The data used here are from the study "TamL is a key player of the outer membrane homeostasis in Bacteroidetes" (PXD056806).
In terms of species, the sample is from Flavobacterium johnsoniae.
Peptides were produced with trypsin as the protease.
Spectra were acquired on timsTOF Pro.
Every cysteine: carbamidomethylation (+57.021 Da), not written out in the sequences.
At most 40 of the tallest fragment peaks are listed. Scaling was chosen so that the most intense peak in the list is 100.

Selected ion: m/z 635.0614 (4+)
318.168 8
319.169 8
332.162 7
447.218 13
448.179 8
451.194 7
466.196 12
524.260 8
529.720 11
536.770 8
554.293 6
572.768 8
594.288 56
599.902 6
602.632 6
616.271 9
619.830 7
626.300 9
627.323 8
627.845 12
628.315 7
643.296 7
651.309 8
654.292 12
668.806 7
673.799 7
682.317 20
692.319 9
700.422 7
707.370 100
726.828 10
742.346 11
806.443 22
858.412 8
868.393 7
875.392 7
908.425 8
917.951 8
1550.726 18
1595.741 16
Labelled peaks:
447.218  y4
594.288  y5
707.370  y6
806.443  y7
616.271  b5
619.830  y11-H2O++
448.179  int(FEGN)
Peptide call: LSHYDDGKTYTTVSYVIFEGNK 60%